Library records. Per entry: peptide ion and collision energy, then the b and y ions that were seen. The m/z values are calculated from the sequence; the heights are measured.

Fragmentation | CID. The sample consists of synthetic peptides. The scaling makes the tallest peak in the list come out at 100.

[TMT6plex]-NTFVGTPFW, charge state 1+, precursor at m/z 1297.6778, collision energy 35
445.261 ... 8 <b2+>, 449.218 ... 1 <y3+>, 592.329 ... 27 <b3+>, 691.398 ... 42 <b4+>, 748.419 ... 31 <b5+>, 849.467 ... 100 <b6+>,
853.424 ... 1 <y7+>, 946.520 ... 5 <b7+>, 1093.588 ... 44 <b8+>

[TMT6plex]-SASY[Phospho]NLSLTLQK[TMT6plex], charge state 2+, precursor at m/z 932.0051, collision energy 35
317.202 ... 19 <b1+>, 376.276 ... 64 <y1+>, 388.239 ... 31 <b2+>, 475.271 ... 14 <b3+>, 504.334 ... 54 <y2+>, 617.418 ... 70 <y3+>,
718.301 ... 100 <b4+>, 738.389 ... 2 <y10++>, 831.550 ... 57 <y5+>, 832.344 ... 59 <b5+>, 918.582 ... 66 <y6+>, 945.428 ... 45 <b6+>,
1031.666 ... 34 <y7+>, 1032.460 ... 18 <b7+>, 1145.709 ... 42 <y8+>, 1246.592 ... 7 <b9+>, 1359.676 ... 13 <b10+>, 1388.739 ... 13 <y9+>,
1475.771 ... 39 <y10+>, 1487.734 ... 40 <b11+>, 1546.808 ... 23 <y11+>

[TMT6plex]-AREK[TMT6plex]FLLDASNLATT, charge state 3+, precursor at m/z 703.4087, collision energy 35
221.113 ... 3 <y2+>, 457.308 ... 1 <b2+>, 602.384 ... 1 <b6++>, 606.309 ... 100 <y6+>, 677.346 ... 11 <y7+>, 716.440 ... 41 <b8++>,
751.958 ... 3 <b9++>, 795.474 ... 5 <b10++>, 852.496 ... 36 <b11++>, 909.038 ... 30 <b12++>, 944.556 ... 54 <b13++>, 995.080 ... 8 <b14++>

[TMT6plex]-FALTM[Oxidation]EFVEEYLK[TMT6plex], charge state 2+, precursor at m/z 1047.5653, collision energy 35
376.276 ... 86 <y1+>, 377.239 ... 60 <b1+>, 448.276 ... 63 <b2+>, 489.360 ... 46 <y2+>, 505.292 ... 20 <y6++>, 561.360 ... 74 <b3+>,
643.348 ... 11 <y8++>, 652.423 ... 100 <y3+>, 662.407 ... 49 <b4+>, 716.865 ... 17 <y9++>, 767.389 ... 6 <y10++>, 781.466 ... 80 <y4+>,
809.443 ... 23 <b5+>, 910.508 ... 86 <y5+>, 938.485 ... 51 <b6+>, 1009.577 ... 57 <y6+>, 1085.554 ... 37 <b7+>, 1156.645 ... 83 <y7+>,
1184.622 ... 54 <b8+>, 1285.688 ... 51 <y8+>, 1313.665 ... 40 <b9+>, 1432.723 ... 26 <y9+>, 1442.708 ... 54 <b10+>, 1533.771 ... 63 <y10+>,
1605.771 ... 34 <b11+>, 1646.855 ... 23 <y11+>, 1717.892 ... 29 <y12+>, 1718.855 ... 57 <b12+>

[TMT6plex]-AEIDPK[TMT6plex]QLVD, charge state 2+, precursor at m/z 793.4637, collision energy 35
301.207 ... 3 <b1+>, 430.250 ... 9 <b2+>, 543.334 ... 9 <b3+>, 556.839 ... 4 <b6++>, 578.842 ... 2 <y8++>, 620.869 ... 16 <b7++>,
658.361 ... 100 <b4+>, 677.411 ... 24 <b8++>, 726.945 ... 66 <b9++>, 755.414 ... 4 <b5+>, 831.514 ... 1 <y5+>, 928.567 ... 83 <y6+>,
1043.593 ... 6 <y7+>, 1112.672 ... 1 <b6+>, 1156.677 ... 4 <y8+>, 1285.720 ... 2 <y9+>

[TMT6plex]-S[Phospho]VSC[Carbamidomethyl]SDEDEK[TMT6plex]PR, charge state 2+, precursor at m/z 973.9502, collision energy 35
272.172 ... 1 <y2+>, 397.169 ... 7 <b1+>, 496.237 ... 5 <b2+>, 501.775 ... 2 <y6++>, 559.288 ... 2 <y7++>, 602.804 ... 4 <y8++>,
629.430 ... 41 <y3+>, 726.335 ... 10 <y10++>, 743.300 ... 10 <b4+>, 758.472 ... 100 <y4+>, 775.870 ... 14 <y11++>, 830.332 ... 9 <b5+>,
838.368 ... 13 <b10++>, 873.499 ... 42 <y5+>, 886.894 ... 9 <b11++>, 945.359 ... 39 <b6+>, 1002.542 ... 54 <y6+>, 1074.401 ... 6 <b7+>,
1117.569 ... 4 <y7+>, 1189.428 ... 40 <b8+>, 1204.601 ... 5 <y8+>, 1318.471 ... 10 <b9+>, 1364.631 ... 5 <y9+>, 1451.663 ... 10 <y10+>,
1550.732 ... 3 <y11+>, 1675.729 ... 13 <b10+>

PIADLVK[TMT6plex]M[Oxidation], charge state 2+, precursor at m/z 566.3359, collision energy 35
211.144 ... 11 <b2+>, 282.181 ... 10 <b3+>, 368.235 ... 2 <y4++>, 397.208 ... 26 <b4+>, 461.267 ... 7 <y6++>, 483.813 ... 100 <b7++>,
510.292 ... 29 <b5+>, 517.810 ... 3 <y7++>, 523.311 ... 75 <y2+>, 609.361 ... 32 <b6+>, 622.380 ... 39 <y3+>, 735.464 ... 19 <y4+>,
850.491 ... 20 <y5+>, 921.528 ... 38 <y6+>, 966.619 ... 4 <b7+>, 1034.612 ... 1 <y7+>

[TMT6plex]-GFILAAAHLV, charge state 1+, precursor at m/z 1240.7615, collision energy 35
434.260 ... 6 <b2+>, 547.344 ... 15 <b3+>, 581.341 ... 1 <y6+>, 660.428 ... 24 <b4+>, 694.425 ... 1 <y7+>, 731.465 ... 37 <b5+>,
802.502 ... 56 <b6+>, 873.540 ... 81 <b7+>, 1010.598 ... 74 <b8+>, 1123.682 ... 100 <b9+>

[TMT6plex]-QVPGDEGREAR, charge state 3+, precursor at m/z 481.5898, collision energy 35
175.119 ... 3 <y1+>, 246.156 ... 17 <y2+>, 294.664 ... 24 <y5++>, 358.229 ... 8 <b1+>, 359.186 ... 100 <y6++>, 375.199 ... 2 <y3+>,
416.699 ... 6 <y7++>, 457.297 ... 13 <b2+>, 493.736 ... 1 <y9++>, 534.785 ... 3 <b8++>, 543.270 ... 3 <y10++>, 554.350 ... 1 <b3+>,
599.307 ... 24 <b9++>, 611.371 ... 3 <b4+>, 634.825 ... 4 <b10++>, 717.364 ... 1 <y6+>, 726.398 ... 39 <b5+>, 855.441 ... 4 <b6+>

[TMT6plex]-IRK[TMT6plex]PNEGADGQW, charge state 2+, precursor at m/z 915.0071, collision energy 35
499.355 ... 2 <b2+>, 598.879 ... 10 <b6++>, 627.390 ... 4 <b7++>, 633.263 ... 1 <y6+>, 662.909 ... 7 <b8++>, 720.422 ... 100 <b9++>,
743.884 ... 2 <y11++>, 748.933 ... 7 <b10++>, 812.962 ... 31 <b11++>, 856.613 ... 4 <b3+>, 876.348 ... 1 <y8+>, 973.401 ... 3 <y9+>,
1067.709 ... 1 <b5+>, 1196.752 ... 3 <b6+>, 1330.659 ... 2 <y10+>, 1486.760 ... 1 <y11+>

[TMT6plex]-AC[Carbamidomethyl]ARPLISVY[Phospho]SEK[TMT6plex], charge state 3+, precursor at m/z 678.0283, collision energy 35
301.207 ... 5 <b1+>, 344.692 ... 20 <b4++>, 376.276 ... 25 <y1+>, 393.218 ... 5 <b5++>, 418.194 ... 2 <y4++>, 449.760 ... 35 <b6++>,
461.238 ... 4 <b2+>, 467.728 ... 3 <y5++>, 505.318 ... 10 <y2+>, 506.302 ... 100 <b7++>, 511.244 ... 3 <y6++>, 532.275 ... 5 <b3+>,
549.818 ... 39 <b8++>, 567.786 ... 4 <y7++>, 592.350 ... 11 <y3+>, 599.352 ... 15 <b9++>, 624.328 ... 6 <y8++>, 688.376 ... 7 <b4+>,
720.867 ... 7 <b10++>, 750.905 ... 3 <y10++>, 764.383 ... 3 <b11++>, 785.429 ... 2 <b5+>, 786.423 ... 5 <y11++>, 828.905 ... 17 <b12++>,
835.380 ... 16 <y4+>, 866.439 ... 9 <y12++>, 898.513 ... 7 <b6+>, 934.448 ... 27 <y5+>, 1011.597 ... 3 <b7+>, 1021.480 ... 39 <y6+>,
1098.629 ... 1 <b8+>, 1134.565 ... 6 <y7+>, 1197.698 ... 2 <b9+>, 1247.649 ... 1 <y8+>, 1344.701 ... 3 <y9+>

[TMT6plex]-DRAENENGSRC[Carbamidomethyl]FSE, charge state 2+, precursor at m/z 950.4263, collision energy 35
345.197 ... 9 <b1+>, 501.298 ... 4 <b2+>, 542.192 ... 4 <y4+>, 558.268 ... 3 <b8++>, 572.335 ... 5 <b3+>, 600.241 ... 5 <y10++>,
601.784 ... 3 <b9++>, 664.762 ... 3 <y11++>, 679.834 ... 4 <b10++>, 698.293 ... 5 <y5+>, 700.281 ... 1 <y12++>, 701.378 ... 18 <b4+>,
759.849 ... 6 <b11++>, 778.331 ... 100 <y13++>, 785.325 ... 13 <y6+>, 815.421 ... 9 <b5+>, 833.384 ... 9 <b12++>, 842.346 ... 11 <y7+>,
876.900 ... 35 <b13++>, 956.389 ... 6 <y8+>, 1058.506 ... 4 <b7+>, 1085.432 ... 3 <y9+>, 1115.528 ... 4 <b8+>, 1199.475 ... 15 <y10+>,
1202.560 ... 3 <b9+>, 1399.554 ... 5 <y12+>, 1555.655 ... 4 <y13+>